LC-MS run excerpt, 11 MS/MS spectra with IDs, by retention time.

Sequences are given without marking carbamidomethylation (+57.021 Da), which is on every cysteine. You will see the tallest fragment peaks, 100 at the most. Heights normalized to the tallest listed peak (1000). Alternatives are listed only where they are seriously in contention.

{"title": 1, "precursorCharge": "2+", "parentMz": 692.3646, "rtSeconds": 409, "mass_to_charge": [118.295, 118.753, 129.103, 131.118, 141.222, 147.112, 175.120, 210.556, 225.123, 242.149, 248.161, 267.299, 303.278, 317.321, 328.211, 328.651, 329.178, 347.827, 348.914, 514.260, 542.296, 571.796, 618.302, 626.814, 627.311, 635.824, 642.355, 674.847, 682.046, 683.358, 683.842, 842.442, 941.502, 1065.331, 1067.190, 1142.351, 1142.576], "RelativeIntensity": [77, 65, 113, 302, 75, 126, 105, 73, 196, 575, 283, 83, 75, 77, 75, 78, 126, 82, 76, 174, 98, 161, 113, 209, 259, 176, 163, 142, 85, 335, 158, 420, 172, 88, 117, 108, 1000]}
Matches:
  IQSNVAEKHETK (secure)
Formula: C58H98N18O21 | Matched intensity: 71% | Cleavages seen: 9 of 11 | Neutral mass: 1382.715 Da
Matched peaks:
m/z 147.112: y1
m/z 248.161: y2
m/z 514.260: y4
m/z 642.355: y5
m/z 842.442: y7
m/z 941.502: y8
m/z 1142.576: y10
m/z 571.796: y10^2
m/z 635.824: y11^2
m/z 242.149: b2
m/z 329.178: b3
m/z 542.296: b5
m/z 129.103: y1-H2O
m/z 626.814: y11-H2O^2
m/z 627.311: y11-NH3^2
m/z 225.123: b2-NH3
m/z 683.358: precursor-H2O^2
m/z 683.842: precursor-NH3^2

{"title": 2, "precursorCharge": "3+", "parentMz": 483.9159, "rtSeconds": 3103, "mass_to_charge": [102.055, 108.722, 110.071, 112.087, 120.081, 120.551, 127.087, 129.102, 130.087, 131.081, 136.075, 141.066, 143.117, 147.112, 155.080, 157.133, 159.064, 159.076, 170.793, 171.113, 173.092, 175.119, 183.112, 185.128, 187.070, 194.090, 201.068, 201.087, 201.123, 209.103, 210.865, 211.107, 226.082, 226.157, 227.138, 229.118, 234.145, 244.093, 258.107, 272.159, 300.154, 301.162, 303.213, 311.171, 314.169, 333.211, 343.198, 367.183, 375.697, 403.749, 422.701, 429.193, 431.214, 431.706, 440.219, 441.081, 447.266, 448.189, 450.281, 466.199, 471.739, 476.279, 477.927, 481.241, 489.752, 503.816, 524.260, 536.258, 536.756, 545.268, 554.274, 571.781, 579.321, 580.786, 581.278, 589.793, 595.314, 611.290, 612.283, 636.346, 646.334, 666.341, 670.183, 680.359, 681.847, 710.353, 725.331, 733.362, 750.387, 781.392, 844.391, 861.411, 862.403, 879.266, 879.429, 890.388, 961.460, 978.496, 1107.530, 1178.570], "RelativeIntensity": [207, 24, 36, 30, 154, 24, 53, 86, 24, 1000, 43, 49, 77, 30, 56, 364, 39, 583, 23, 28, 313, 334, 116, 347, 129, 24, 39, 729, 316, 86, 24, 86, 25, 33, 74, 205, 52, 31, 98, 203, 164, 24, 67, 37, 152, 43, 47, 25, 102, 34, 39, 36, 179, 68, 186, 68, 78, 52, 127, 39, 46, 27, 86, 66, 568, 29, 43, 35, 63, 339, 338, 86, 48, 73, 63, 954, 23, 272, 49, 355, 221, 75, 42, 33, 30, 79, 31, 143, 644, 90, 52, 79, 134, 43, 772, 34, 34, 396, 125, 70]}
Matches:
  SAIAEVENGEFKR (secure)
Formula: C62H100N18O22 | Matched intensity: 81% | Cleavages seen: 12 of 12 | Neutral mass: 1448.726 Da
Matched peaks:
m/z 175.119: y1
m/z 303.213: y2
m/z 450.281: y3
m/z 579.321: y4
m/z 636.346: y5
m/z 750.387: y6
m/z 375.697: y6^2
m/z 879.429: y7
m/z 440.219: y7^2
m/z 978.496: y8
m/z 489.752: y8^2
m/z 1107.530: y9
m/z 554.274: y9^2
m/z 1178.570: y10
m/z 589.793: y10^2
m/z 646.334: y11^2
m/z 681.847: y12^2
m/z 159.076: b2
m/z 272.159: b3
m/z 343.198: b4
m/z 733.362: y6-NH3
m/z 367.183: y6-NH3^2
m/z 861.411: y7-H2O
m/z 862.403: y7-NH3
m/z 431.214: y7-H2O^2
m/z 431.706: y7-NH3^2
m/z 481.241: y8-NH3^2
m/z 545.268: y9-H2O^2
m/z 580.786: y10-H2O^2
m/z 581.278: y10-NH3^2
m/z 141.066: b2-H2O
m/z 131.081: a2
m/z 157.133: internal AI-CO
m/z 173.092: internal AE-CO
m/z 185.128: internal AI
m/z 187.070: internal GE
m/z 201.087: internal AE
m/z 201.123: internal EV-CO
m/z 211.107: internal EV-H2O
m/z 226.082: internal EN-H2O
m/z 229.118: internal EV
m/z 244.093: internal EN
m/z 300.154: internal AEV
m/z 314.169: internal IAE
m/z 102.055: E immonium
m/z 112.087: R-NH3 immonium
m/z 120.081: F immonium

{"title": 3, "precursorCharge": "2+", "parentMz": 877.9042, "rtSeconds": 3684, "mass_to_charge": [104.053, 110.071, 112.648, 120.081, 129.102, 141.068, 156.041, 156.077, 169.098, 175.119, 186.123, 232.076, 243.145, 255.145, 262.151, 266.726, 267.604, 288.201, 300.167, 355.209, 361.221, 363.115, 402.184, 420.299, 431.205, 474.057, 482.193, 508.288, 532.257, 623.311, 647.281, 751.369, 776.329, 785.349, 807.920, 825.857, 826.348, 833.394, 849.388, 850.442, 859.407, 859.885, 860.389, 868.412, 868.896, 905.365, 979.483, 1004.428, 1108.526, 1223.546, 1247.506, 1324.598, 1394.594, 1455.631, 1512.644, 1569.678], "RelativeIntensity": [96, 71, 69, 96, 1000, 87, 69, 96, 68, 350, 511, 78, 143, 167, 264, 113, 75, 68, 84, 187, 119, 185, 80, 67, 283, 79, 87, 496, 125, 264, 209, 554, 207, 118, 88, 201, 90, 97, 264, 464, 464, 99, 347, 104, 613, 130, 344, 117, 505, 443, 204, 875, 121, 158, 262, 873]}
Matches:
  GKGGMTDEEVQDFVSR (secure)
Formula: C72H115N21O28S | Matched intensity: 70% | Cleavages seen: 15 of 15 | Neutral mass: 1753.794 Da
Matched peaks:
m/z 175.119: y1
m/z 262.151: y2
m/z 361.221: y3
m/z 508.288: y4
m/z 623.311: y5
m/z 751.369: y6
m/z 850.442: y7
m/z 979.483: y8
m/z 1108.526: y9
m/z 1223.546: y10
m/z 1324.598: y11
m/z 1455.631: y12
m/z 1512.644: y13
m/z 1569.678: y14
m/z 785.349: y14^2
m/z 849.388: y15^2
m/z 186.123: b2
m/z 243.145: b3
m/z 300.167: b4
m/z 431.205: b5
m/z 532.257: b6
m/z 647.281: b7
m/z 776.329: b8
m/z 905.365: b9
m/z 1004.428: b10
m/z 1247.506: b12
m/z 1394.594: b13
m/z 169.098: b2-NH3
m/z 868.896: precursor-H2O^2
m/z 104.053: M immonium
m/z 120.081: F immonium

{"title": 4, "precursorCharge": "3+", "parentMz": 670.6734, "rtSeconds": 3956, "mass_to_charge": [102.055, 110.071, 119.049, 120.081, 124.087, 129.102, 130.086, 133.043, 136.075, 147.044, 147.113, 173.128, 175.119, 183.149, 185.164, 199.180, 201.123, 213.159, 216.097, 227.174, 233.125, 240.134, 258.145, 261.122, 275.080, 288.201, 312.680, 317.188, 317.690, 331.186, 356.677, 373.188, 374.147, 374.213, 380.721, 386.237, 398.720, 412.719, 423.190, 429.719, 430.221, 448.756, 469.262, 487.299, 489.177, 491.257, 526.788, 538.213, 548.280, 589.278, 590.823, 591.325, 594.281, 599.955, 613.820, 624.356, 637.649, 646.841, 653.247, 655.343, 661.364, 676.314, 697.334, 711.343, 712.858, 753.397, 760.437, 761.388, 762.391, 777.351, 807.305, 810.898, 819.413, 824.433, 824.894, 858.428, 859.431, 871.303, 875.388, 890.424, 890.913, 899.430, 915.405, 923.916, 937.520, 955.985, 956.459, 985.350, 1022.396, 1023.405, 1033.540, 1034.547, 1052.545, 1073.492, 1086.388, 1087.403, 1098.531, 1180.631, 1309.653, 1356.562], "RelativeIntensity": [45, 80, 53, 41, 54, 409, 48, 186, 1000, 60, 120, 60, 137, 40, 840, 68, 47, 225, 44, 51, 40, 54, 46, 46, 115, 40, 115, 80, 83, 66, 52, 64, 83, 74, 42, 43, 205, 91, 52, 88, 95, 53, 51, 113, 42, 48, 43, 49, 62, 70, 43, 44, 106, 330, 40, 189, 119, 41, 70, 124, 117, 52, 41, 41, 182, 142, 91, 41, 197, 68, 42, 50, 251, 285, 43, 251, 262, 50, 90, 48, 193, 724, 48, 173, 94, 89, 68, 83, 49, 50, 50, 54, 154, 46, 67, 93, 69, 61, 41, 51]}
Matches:
  VICNVDEKDIAEHLQAR (secure)
Formula: C84H140N26O29S | Matched intensity: 49% | Cleavages seen: 15 of 16 | Neutral mass: 2008.998 Da
Matched peaks:
m/z 175.119: y1
m/z 374.213: y3
m/z 487.299: y4
m/z 624.356: y5
m/z 312.680: y5^2
m/z 753.397: y6
m/z 824.433: y7
m/z 412.719: y7^2
m/z 937.520: y8
m/z 469.262: y8^2
m/z 1052.545: y9
m/z 1180.631: y10
m/z 590.823: y10^2
m/z 655.343: y11^2
m/z 712.858: y12^2
m/z 762.391: y13^2
m/z 819.413: y14^2
m/z 899.430: y15^2
m/z 599.955: y15^3
m/z 637.649: y16^3
m/z 213.159: b2
m/z 373.188: b3
m/z 1073.492: b9
m/z 810.898: y14-NH3^2
m/z 890.424: y15-H2O^2
m/z 890.913: y15-NH3^2
m/z 185.164: a2
m/z 240.134: internal EK-H2O
m/z 258.145: internal EK
m/z 275.080: internal CN
m/z 374.147: internal CNV
m/z 489.177: internal CNVD
m/z 102.055: E immonium
m/z 110.071: H immonium
m/z 133.043: C(cam) immonium
m/z 591.325: y10^2 iso1

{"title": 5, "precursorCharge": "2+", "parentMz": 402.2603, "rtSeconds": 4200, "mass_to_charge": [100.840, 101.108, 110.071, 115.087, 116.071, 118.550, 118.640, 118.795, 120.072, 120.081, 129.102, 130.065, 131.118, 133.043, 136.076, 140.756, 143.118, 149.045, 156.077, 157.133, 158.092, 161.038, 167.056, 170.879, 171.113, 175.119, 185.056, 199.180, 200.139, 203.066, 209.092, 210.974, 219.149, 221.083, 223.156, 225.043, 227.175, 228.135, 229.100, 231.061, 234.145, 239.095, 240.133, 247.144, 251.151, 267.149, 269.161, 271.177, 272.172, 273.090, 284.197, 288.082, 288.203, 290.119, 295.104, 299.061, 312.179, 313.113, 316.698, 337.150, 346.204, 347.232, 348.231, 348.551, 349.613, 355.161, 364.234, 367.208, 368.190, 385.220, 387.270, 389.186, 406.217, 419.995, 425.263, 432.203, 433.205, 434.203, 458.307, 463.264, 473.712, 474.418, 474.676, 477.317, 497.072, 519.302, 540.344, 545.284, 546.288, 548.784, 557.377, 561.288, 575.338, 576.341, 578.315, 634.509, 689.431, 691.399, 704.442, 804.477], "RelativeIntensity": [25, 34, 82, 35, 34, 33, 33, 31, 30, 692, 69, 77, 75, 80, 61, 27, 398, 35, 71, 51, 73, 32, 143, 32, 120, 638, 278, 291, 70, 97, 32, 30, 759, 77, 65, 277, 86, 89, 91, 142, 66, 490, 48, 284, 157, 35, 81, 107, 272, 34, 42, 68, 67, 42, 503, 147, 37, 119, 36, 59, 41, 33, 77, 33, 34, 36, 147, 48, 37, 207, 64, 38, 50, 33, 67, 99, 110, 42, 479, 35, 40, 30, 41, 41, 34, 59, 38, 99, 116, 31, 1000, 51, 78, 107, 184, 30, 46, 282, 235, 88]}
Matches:
  VFVGILR (probable)
Formula: C39H66N10O8 | Matched intensity: 37% | Cleavages seen: 5 of 6 | Neutral mass: 802.506 Da
Matched peaks:
m/z 175.119: y1
m/z 288.203: y2
m/z 458.307: y4
m/z 557.377: y5
m/z 704.442: y6
m/z 247.144: b2
m/z 158.092: y1-NH3
m/z 271.177: y2-NH3
m/z 540.344: y5-NH3
m/z 385.220: b4-H2O
m/z 219.149: a2
m/z 284.197: internal GIL
m/z 120.081: F immonium

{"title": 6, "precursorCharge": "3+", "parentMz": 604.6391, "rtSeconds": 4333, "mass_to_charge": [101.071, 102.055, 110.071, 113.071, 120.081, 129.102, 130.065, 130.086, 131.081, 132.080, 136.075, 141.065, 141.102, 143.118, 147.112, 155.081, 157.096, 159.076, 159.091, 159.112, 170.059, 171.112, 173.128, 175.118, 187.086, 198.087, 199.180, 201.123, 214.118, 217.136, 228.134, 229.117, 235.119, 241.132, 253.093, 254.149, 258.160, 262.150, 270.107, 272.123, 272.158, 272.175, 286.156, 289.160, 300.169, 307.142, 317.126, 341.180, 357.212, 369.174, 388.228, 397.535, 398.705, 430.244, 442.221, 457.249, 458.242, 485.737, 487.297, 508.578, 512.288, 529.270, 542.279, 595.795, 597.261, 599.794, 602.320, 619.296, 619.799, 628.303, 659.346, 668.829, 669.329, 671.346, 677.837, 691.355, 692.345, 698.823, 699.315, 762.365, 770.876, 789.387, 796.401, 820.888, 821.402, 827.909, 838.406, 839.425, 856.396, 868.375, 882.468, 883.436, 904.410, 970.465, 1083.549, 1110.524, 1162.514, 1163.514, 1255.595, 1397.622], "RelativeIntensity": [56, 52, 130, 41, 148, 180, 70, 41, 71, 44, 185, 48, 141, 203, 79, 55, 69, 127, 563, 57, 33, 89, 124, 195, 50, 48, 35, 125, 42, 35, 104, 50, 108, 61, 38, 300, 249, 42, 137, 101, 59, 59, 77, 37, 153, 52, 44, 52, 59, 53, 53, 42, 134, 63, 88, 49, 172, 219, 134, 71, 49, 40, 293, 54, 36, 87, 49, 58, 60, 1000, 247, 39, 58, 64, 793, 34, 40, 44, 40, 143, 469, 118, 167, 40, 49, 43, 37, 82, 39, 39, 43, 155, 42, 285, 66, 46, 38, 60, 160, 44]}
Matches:
  ASIWVGDISSHGDVVNR (secure)
Formula: C78H122N24O26 | Matched intensity: 68% | Cleavages seen: 15 of 16 | Neutral mass: 1810.895 Da
Matched peaks:
m/z 175.118: y1
m/z 289.160: y2
m/z 388.228: y3
m/z 487.297: y4
m/z 602.320: y5
m/z 659.346: y6
m/z 796.401: y7
m/z 398.705: y7^2
m/z 883.436: y8
m/z 442.221: y8^2
m/z 970.465: y9
m/z 485.737: y9^2
m/z 1083.549: y10
m/z 542.279: y10^2
m/z 599.794: y11^2
m/z 1255.595: y12
m/z 628.303: y12^2
m/z 677.837: y13^2
m/z 770.876: y14^2
m/z 159.076: b2
m/z 272.158: b3
m/z 458.242: b4
m/z 619.296: y12-H2O^2
m/z 668.829: y13-H2O^2
m/z 669.329: y13-NH3^2
m/z 141.065: b2-H2O
m/z 254.149: b3-H2O
m/z 131.081: a2
m/z 430.244: a4
m/z 129.102: internal VG-CO
m/z 157.096: internal VG
m/z 173.128: internal SI-CO
m/z 201.123: internal SI
m/z 214.118: internal VN
m/z 229.117: internal DI
m/z 258.160: internal WV-CO
m/z 272.123: internal VGD
m/z 272.175: internal IW-CO
m/z 286.156: internal WV
m/z 300.169: internal IW
m/z 110.071: H immonium
m/z 159.091: W immonium
m/z 619.799: y12-H2O^2 iso1

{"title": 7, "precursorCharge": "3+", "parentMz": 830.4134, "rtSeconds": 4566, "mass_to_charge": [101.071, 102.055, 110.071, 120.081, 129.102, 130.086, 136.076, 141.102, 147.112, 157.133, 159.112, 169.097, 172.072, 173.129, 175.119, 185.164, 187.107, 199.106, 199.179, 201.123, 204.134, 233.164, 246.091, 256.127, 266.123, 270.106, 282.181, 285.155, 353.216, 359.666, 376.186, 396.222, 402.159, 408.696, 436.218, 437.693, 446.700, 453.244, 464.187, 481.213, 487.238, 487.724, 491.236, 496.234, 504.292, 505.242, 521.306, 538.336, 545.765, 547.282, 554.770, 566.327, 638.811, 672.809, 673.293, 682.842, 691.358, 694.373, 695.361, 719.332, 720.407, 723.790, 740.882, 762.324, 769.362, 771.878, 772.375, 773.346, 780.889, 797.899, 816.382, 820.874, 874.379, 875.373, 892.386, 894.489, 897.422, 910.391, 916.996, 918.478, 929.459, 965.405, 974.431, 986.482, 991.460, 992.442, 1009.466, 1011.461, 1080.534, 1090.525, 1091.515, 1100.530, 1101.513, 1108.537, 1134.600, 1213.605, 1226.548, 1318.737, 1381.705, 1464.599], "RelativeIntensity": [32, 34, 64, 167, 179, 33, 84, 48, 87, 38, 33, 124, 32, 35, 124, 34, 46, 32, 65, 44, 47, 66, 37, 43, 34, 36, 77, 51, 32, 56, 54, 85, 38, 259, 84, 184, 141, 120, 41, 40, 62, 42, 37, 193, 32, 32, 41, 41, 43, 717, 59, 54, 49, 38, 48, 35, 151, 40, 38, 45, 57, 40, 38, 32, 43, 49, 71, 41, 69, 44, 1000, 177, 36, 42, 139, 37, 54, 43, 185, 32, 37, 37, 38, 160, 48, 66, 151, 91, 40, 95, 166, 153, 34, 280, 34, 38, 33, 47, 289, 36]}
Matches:
  QHSGAPSASSVVPALNGLPGDPSTSR (probable)
Formula: C104H169N33O38 | Matched intensity: 67% | Cleavages seen: 13 of 25 | Neutral mass: 2488.218 Da
Matched peaks:
m/z 175.119: y1
m/z 547.282: y5
m/z 719.332: y7
m/z 816.382: y8
m/z 408.696: y8^2
m/z 929.459: y9
m/z 986.482: y10
m/z 1100.530: y11
m/z 1213.605: y12
m/z 1381.705: y14
m/z 691.358: y14^2
m/z 740.882: y15^2
m/z 266.123: b2
m/z 481.213: b5
m/z 910.391: b10
m/z 1009.466: b11
m/z 505.242: b11^2
m/z 1108.537: b12
m/z 554.770: b12^2
m/z 638.811: b14^2
m/z 695.361: b15^2
m/z 780.889: b17^2
m/z 682.842: y14-NH3^2
m/z 464.187: b5-NH3
m/z 359.666: b8-H2O^2
m/z 892.386: b10-H2O
m/z 446.700: b10-H2O^2
m/z 991.460: b11-H2O
m/z 992.442: b11-NH3
m/z 496.234: b11-H2O^2
m/z 1090.525: b12-H2O
m/z 1091.515: b12-NH3
m/z 545.765: b12-H2O^2
m/z 771.878: b17-H2O^2
m/z 772.375: b17-NH3^2
m/z 101.071: a1
m/z 1080.534: a12
m/z 141.102: internal AP-CO
m/z 159.112: internal SV-CO
m/z 169.097: internal AP
m/z 172.072: internal NG
m/z 187.107: internal SV
m/z 256.127: internal APS
m/z 270.106: internal PGD
m/z 282.181: internal PAL
m/z 285.155: internal LNG
m/z 396.222: internal PALN
m/z 453.244: internal PALNG
m/z 566.327: internal PALNGL
m/z 110.071: H immonium

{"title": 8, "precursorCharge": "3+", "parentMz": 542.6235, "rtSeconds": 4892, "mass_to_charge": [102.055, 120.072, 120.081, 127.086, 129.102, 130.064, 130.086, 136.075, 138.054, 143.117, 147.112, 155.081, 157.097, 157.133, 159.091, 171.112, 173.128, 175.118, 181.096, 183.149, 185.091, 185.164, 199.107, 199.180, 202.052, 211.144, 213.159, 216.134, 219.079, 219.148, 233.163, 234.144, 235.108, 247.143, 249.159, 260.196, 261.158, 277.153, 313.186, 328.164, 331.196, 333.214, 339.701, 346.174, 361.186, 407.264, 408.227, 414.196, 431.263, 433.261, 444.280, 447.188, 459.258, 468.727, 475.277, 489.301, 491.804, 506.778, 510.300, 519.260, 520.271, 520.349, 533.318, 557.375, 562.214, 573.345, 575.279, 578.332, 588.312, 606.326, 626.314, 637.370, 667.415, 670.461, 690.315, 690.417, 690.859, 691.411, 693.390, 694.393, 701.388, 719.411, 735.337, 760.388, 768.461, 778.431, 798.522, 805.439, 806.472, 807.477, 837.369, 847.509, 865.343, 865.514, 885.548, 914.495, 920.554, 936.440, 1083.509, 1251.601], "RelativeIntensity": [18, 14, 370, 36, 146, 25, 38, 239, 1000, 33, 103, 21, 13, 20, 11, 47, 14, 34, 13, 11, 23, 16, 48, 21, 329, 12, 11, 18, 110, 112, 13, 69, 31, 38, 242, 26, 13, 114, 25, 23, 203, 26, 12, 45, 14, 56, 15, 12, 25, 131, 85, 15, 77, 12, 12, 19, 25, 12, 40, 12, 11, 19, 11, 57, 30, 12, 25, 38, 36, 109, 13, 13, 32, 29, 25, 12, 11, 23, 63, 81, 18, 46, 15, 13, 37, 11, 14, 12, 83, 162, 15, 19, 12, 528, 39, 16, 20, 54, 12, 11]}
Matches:
  FVKPSFDDFVLPSK (secure)
Formula: C79H116N16O21 | Matched intensity: 22% | Cleavages seen: 9 of 13 | Neutral mass: 1624.849 Da
Matched peaks:
m/z 147.112: y1
m/z 234.144: y2
m/z 331.196: y3
m/z 444.280: y4
m/z 690.417: y6
m/z 805.439: y7
m/z 626.314: y11^2
m/z 247.143: b2
m/z 936.440: b8
m/z 468.727: b8^2
m/z 1083.509: b9
m/z 129.102: y1-H2O
m/z 130.086: y1-NH3
m/z 216.134: y2-H2O
m/z 313.186: y3-H2O
m/z 157.097: y3-H2O^2
m/z 219.148: a2
m/z 120.081: F immonium
Likely interfering peptide: AM[+15.9949]PTFLFIK, 2+, precursor 542.30. Ions: b2 219.079, y2 260.196, y3 407.264, y4 520.349, y5 667.415, y6 768.461, y7 865.514

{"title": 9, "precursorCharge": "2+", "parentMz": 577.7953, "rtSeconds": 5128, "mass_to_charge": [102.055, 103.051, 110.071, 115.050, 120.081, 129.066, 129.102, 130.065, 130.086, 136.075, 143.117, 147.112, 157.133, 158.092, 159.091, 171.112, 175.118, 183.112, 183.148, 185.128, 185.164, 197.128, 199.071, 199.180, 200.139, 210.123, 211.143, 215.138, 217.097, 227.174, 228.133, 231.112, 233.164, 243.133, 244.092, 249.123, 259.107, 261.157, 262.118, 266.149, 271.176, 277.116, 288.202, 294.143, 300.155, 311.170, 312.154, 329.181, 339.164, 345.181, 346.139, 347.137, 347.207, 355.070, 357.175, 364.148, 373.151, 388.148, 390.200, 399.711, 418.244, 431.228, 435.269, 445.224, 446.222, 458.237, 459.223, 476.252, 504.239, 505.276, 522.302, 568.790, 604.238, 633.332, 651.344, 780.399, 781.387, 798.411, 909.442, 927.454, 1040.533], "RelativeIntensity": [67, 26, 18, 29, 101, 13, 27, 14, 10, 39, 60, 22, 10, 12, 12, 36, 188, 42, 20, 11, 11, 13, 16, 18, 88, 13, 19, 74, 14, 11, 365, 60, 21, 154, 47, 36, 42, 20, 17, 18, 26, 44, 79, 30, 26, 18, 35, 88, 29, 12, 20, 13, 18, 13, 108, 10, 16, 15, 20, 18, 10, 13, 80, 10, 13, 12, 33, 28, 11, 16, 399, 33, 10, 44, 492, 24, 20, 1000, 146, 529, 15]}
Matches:
  GGLEFESFLR (secure)
Formula: C53H79N13O16 | Matched intensity: 86% | Cleavages seen: 8 of 9 | Neutral mass: 1153.576 Da
Matched peaks:
m/z 175.118: y1
m/z 288.202: y2
m/z 435.269: y3
m/z 522.302: y4
m/z 651.344: y5
m/z 798.411: y6
m/z 399.711: y6^2
m/z 927.454: y7
m/z 1040.533: y8
m/z 115.050: b2
m/z 228.133: b3
m/z 357.175: b4
m/z 504.239: b5
m/z 158.092: y1-NH3
m/z 271.176: y2-NH3
m/z 418.244: y3-NH3
m/z 505.276: y4-NH3
m/z 633.332: y5-H2O
m/z 780.399: y6-H2O
m/z 781.387: y6-NH3
m/z 909.442: y7-H2O
m/z 210.123: b3-H2O
m/z 339.164: b4-H2O
m/z 200.139: a3
m/z 329.181: a4
m/z 476.252: a5
m/z 568.790: precursor-H2O^2
m/z 143.117: internal GL-CO
m/z 171.112: internal GL
m/z 215.138: internal LE-CO
m/z 233.164: internal FL-CO
m/z 243.133: internal LE
m/z 249.123: internal EF-CO
m/z 259.107: internal EF-H2O
m/z 261.157: internal FL
m/z 277.116: internal EF
m/z 300.155: internal GLE
m/z 346.139: internal FES-H2O
m/z 364.148: internal FES
m/z 390.200: internal LEF
m/z 102.055: E immonium
m/z 120.081: F immonium

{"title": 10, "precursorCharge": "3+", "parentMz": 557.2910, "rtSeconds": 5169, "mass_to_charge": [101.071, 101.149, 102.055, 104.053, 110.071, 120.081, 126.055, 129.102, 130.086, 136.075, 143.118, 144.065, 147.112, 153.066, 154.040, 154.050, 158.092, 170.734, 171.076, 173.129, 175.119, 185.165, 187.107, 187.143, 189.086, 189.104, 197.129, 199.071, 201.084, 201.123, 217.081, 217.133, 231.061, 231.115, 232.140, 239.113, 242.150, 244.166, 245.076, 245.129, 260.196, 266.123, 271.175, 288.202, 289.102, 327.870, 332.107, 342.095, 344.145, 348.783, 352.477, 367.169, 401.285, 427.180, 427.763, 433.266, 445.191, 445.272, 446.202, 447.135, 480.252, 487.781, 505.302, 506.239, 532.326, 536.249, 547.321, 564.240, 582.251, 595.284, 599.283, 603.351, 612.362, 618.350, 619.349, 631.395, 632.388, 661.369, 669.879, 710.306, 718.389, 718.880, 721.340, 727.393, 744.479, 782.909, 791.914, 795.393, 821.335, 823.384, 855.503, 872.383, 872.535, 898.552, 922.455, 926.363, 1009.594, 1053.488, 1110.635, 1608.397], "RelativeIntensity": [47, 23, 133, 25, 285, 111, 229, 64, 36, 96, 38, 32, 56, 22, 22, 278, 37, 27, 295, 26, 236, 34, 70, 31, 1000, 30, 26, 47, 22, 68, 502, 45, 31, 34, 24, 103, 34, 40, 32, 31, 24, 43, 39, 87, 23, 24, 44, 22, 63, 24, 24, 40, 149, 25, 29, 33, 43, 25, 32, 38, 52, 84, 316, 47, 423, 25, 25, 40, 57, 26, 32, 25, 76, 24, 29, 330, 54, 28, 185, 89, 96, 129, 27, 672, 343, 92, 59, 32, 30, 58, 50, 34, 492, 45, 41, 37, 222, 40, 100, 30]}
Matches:
  SEDDLTHQLVMIIR (secure)
Formula: C71H120N20O24S | Matched intensity: 70% | Cleavages seen: 13 of 13 | Neutral mass: 1668.851 Da
Matched peaks:
m/z 175.119: y1
m/z 288.202: y2
m/z 401.285: y3
m/z 532.326: y4
m/z 631.395: y5
m/z 744.479: y6
m/z 872.535: y7
m/z 1009.594: y8
m/z 505.302: y8^2
m/z 1110.635: y9
m/z 612.362: y10^2
m/z 669.879: y11^2
m/z 727.393: y12^2
m/z 791.914: y13^2
m/z 217.081: b2
m/z 332.107: b3
m/z 447.135: b4
m/z 158.092: y1-NH3
m/z 271.175: y2-NH3
m/z 855.503: y7-NH3
m/z 661.369: y11-NH3^2
m/z 718.389: y12-H2O^2
m/z 718.880: y12-NH3^2
m/z 782.909: y13-H2O^2
m/z 199.071: b2-H2O
m/z 189.086: a2
m/z 231.061: internal DD
m/z 231.115: internal VM
m/z 239.113: internal TH
m/z 242.150: internal QL
m/z 245.076: internal ED
m/z 245.129: internal MI
m/z 266.123: internal HQ
m/z 344.145: internal DDL
m/z 367.169: internal THQ
m/z 445.191: internal DDLT
m/z 480.252: internal LTHQ
m/z 101.071: Q immonium
m/z 102.055: E immonium
m/z 104.053: M immonium
m/z 110.071: H immonium

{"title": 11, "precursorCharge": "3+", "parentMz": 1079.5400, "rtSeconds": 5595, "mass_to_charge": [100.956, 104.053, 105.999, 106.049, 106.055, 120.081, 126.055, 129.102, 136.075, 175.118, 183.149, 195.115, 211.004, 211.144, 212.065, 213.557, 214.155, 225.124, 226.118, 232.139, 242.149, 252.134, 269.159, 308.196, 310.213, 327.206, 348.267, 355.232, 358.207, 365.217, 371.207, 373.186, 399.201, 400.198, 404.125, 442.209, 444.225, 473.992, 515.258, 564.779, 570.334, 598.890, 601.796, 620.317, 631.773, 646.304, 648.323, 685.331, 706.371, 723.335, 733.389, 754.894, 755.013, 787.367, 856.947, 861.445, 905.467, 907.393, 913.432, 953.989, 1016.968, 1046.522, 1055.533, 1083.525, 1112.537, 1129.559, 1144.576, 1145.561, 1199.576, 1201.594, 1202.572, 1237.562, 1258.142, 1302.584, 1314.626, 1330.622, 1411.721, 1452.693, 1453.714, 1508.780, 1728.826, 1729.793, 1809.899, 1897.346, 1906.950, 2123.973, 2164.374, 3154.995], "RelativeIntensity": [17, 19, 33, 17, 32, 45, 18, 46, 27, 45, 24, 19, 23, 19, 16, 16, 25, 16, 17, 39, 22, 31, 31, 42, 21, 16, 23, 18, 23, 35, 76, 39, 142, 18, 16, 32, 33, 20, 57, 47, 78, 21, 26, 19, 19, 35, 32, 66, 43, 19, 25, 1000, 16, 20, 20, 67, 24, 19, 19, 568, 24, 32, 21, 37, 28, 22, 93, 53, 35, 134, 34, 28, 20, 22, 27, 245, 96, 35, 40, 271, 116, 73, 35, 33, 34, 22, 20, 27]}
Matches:
  DKPMGGVPFQAAMPPGFPPLGPADQYPQLGR (secure)
Formula: C148H222N38O40S2 | Matched intensity: 76% | Cleavages seen: 15 of 30 | Neutral mass: 3235.598 Da
Matched peaks:
m/z 175.118: y1
m/z 232.139: y2
m/z 570.334: y5
m/z 733.389: y6
m/z 861.445: y7
m/z 1144.576: y10
m/z 1201.594: y11
m/z 1411.721: y13
m/z 706.371: y13^2
m/z 1508.780: y14
m/z 754.894: y14^2
m/z 856.947: y16^2
m/z 1809.899: y17
m/z 905.467: y17^2
m/z 1906.950: y18
m/z 953.989: y18^2
m/z 685.331: b7
m/z 564.779: b11^2
m/z 1199.576: b12
m/z 1330.622: b13
m/z 1728.826: b17
m/z 913.432: b18^2
m/z 515.258: y9-H2O^2
m/z 1046.522: y20-NH3^2
m/z 1145.561: y22-H2O^2
m/z 226.118: b2-H2O
m/z 183.149: internal PL-CO
m/z 211.144: internal PL
m/z 214.155: internal QL-CO
m/z 242.149: internal QL
m/z 252.134: internal PPG
m/z 308.196: internal PPL
m/z 365.217: internal PPLG
m/z 373.186: internal PFQ
m/z 399.201: internal PPGF
m/z 442.209: internal PMGGV
m/z 444.225: internal PFQA
m/z 646.304: internal PFQAAM
m/z 104.053: M immonium
m/z 120.081: F immonium
m/z 136.075: Y immonium

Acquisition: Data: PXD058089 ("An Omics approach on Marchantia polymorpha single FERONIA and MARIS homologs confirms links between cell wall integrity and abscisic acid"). This sample is of Marchantia polymorpha origin. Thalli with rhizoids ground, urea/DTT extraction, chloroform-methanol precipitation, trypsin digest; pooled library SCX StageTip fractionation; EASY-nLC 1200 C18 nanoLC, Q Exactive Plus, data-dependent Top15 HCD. Protease: trypsin. Measured on Q Exactive Plus (HCD).